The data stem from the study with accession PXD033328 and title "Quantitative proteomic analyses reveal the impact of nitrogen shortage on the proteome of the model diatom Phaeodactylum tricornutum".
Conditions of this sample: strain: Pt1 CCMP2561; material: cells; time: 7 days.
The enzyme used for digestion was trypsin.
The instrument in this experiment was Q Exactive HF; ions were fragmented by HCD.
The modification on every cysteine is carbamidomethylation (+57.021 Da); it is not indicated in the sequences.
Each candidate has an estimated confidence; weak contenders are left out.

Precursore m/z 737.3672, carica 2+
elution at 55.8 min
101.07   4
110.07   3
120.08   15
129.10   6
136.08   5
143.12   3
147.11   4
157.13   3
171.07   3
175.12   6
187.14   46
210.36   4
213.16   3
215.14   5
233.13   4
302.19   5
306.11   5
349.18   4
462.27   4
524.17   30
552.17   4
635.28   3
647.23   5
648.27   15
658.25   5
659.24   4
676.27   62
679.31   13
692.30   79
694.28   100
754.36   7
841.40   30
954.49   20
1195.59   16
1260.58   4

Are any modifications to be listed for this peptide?
Yes, list oxidation on M5.

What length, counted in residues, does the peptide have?
Residue count: 13.

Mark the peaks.
175.12 (y1 +R), 349.18 (y3 +SS), 462.27 (y4 +I), 754.36 (y6 +YE), 841.40 (y7 +S), 954.49 (y8 +L), 215.14 (b2 +TL), 1195.59 (y11-64), 187.14 (a2), 306.11 (int GTM(ox)), 136.08 (immonium Y)

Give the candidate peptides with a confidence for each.
TLGTM(ox)LSYEISSR 99%